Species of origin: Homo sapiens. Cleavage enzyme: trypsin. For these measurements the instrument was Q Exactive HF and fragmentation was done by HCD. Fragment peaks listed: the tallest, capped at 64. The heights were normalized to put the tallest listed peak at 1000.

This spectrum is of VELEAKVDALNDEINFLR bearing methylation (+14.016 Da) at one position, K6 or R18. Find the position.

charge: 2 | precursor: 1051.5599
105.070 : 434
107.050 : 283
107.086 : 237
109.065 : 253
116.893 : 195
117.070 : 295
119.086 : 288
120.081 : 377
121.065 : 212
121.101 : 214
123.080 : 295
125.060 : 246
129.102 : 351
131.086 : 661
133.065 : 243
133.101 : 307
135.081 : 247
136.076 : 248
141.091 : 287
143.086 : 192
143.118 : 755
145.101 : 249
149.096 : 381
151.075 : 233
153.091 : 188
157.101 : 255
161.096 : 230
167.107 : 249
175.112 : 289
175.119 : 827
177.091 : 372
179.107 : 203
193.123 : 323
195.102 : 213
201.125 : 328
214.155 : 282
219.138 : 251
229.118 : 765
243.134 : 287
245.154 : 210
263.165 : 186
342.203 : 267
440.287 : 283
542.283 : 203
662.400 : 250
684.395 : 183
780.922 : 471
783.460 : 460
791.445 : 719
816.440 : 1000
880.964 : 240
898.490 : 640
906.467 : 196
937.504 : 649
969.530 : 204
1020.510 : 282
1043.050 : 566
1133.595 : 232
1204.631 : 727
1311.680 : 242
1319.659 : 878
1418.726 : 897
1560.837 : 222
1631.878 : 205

K6 carries the modification: VELEAK[Methyl]VDALNDEINFLR. There is a fit between y1 at 175.119, y11 at 1319.659 and y12 at 1418.726 and K6, and none between y1 at 175.119, y11 at 1319.659 and y12 at 1418.726 and R18.

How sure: probable, 90%
Explained peaks: 175.119 y1 +R, 662.400 y5, 791.445 y6 +E, 906.467 y7 +D, 1020.510 y8 +N, 1133.595 y9 +L, 1204.631 y10 +A, 1319.659 y11 +D, 1418.726 y12 +V, 1560.837 y13 +K[Methyl], 780.922 y13++, 1631.878 y14 +A, 816.440 y14++, 880.964 y15++ +E, 937.504 y16++ +L, 229.118 b2 +VE, 342.203 b3 +L, 542.283 b5 +EA, 684.395 b6 +K[Methyl], 783.460 b7 +V, 898.490 b8 +D, 969.530 b9 +A, 1311.680 b12 +LND, 201.125 a2, 1043.050 parent-NH3++, 214.155 AK[Methyl] internal, 243.134 EL internal, 120.081 immonium F